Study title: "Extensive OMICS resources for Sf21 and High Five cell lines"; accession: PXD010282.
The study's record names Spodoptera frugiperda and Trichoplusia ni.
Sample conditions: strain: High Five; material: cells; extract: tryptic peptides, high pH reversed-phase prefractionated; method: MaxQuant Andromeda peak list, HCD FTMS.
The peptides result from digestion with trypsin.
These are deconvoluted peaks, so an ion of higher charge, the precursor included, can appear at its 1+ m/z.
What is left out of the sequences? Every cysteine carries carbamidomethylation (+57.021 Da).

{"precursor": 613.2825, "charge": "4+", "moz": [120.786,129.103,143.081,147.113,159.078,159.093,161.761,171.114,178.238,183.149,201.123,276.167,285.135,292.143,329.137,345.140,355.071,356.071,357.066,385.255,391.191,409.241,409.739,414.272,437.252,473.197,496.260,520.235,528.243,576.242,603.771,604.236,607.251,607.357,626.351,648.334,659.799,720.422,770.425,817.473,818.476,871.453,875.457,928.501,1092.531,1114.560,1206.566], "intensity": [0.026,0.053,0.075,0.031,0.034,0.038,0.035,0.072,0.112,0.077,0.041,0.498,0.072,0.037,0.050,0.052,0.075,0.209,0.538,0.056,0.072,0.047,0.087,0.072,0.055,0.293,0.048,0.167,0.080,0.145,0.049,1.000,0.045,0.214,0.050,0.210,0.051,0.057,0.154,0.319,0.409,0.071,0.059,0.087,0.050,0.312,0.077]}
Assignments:
604.236 → b5
276.167 → y2
473.197 → b4
648.334 → y5
520.235 → y4
576.242 → a5
1206.566 → y10
285.135 → b2
391.191 → y3
875.457 → y7
Peptide: HFMGMPISTNQDSENIKEDTR
Estimated confidence: 0.90
Other possibilities: none
Chemical formula: C101H160N30O37S2; Intensity explained: 40%; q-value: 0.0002; Protein: FIT family protein CG10671 (LOC113495748, A0A7E5VQ57); Protein positions: 342-362; Precursor neutral mass: 2449.101 Da; Stretches of unproven order: H1-F2, M3-G4, P6-Q11, D12-E14, N15-I16, T20-R21